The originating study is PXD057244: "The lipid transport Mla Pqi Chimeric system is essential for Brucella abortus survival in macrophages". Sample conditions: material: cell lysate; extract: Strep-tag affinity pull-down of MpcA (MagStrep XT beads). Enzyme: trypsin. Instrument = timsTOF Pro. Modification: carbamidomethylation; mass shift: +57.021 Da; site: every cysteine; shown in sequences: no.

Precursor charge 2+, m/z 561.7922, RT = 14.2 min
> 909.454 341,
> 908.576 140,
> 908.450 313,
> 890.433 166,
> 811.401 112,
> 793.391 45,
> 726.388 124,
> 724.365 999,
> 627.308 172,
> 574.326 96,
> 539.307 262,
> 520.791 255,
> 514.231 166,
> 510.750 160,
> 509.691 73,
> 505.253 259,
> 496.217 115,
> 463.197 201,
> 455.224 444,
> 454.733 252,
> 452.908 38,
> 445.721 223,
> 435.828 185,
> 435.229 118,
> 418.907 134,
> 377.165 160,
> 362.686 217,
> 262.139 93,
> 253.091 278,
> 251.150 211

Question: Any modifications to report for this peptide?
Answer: No, there is none to report.

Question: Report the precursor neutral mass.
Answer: Multiplying (m/z − 1.00728) by 2 gives a neutral mass of 1121.570 Da.

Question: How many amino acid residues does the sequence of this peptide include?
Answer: Peptide length = 10 residues.

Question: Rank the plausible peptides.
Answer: ITPSPLHDDK (0.99)

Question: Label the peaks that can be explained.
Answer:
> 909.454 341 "y(8) iso1",
> 908.576 140 "none",
> 908.450 313 "y(8)",
> 890.433 166 "y(8)-H2O",
> 811.401 112 "y(7)",
> 793.391 45 "y(7)-H2O",
> 726.388 124 "none",
> 724.365 999 "y(6)",
> 627.308 172 "y(5)",
> 574.326 96 "none",
> 539.307 262 "none",
> 520.791 255 "none",
> 514.231 166 "y(4)",
> 510.750 160 "none",
> 509.691 73 "none",
> 505.253 259 "y(9)²⁺",
> 496.217 115 "y(4)-H2O",
> 463.197 201 "none",
> 455.224 444 "none",
> 454.733 252 "y(8)²⁺",
> 452.908 38 "none",
> 445.721 223 "y(8)-H2O²⁺",
> 435.828 185 "none",
> 435.229 118 "none",
> 418.907 134 "none",
> 377.165 160 "y(3)",
> 362.686 217 "y(6)²⁺",
> 262.139 93 "y(2)",
> 253.091 278 "none",
> 251.150 211 "int LH"

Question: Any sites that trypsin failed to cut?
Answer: None.